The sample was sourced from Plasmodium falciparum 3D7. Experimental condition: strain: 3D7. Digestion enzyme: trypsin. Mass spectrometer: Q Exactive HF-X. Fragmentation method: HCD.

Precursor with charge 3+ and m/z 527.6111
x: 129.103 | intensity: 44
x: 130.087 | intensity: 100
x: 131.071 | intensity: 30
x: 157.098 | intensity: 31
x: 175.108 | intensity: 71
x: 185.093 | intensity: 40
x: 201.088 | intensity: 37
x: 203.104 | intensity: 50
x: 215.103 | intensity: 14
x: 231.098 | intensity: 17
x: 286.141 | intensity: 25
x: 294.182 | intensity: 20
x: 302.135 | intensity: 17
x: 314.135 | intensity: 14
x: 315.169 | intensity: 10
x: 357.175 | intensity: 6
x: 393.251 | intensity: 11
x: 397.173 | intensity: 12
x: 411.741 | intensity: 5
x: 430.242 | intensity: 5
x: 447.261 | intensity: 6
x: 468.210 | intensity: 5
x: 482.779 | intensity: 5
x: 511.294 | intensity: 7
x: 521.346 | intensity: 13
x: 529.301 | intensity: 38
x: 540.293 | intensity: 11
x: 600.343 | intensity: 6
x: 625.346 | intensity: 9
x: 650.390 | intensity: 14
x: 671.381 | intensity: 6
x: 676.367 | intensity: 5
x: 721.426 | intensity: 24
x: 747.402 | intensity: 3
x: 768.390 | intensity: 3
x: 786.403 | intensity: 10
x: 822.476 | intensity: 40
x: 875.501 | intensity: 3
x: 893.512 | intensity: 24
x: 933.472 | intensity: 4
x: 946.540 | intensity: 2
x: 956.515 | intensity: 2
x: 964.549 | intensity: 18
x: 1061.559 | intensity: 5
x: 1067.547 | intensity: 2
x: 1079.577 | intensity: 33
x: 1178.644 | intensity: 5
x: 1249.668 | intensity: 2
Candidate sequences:
1. TTEAVDAATAEKVFK (99%)
Mods: none
Chemical formula: C69H113N17O25
Bond coverage: 12 of 14
Protein match: Immunoglobulin G-binding protein G (spg, P06654)
Residues: 243-257
Observed mass: 1579.811 Da
Termini: one end was not made by the enzyme
Residues the ladder does not order: F14-K15
Fragment annotation:
mz,ion
294.182,y2
393.251,y3
521.346,y4
650.390,y5
721.426,y6
822.476,y7
411.741,y7²⁺
893.512,y8
447.261,y8²⁺
964.549,y9
482.779,y9²⁺
1079.577,y10
540.293,y10²⁺
1178.644,y11
625.346,y12²⁺
203.104,b2
129.103,y1-H2O
130.087,y1-NH3
875.501,y8-H2O
946.540,y9-H2O
1061.559,y10-H2O
185.093,b2-H2O
314.135,b3-H2O
175.108,a2
201.088,internal EA
215.103,internal VD
231.098,internal TE
286.141,internal AVD
302.135,internal TEA
315.169,internal AATA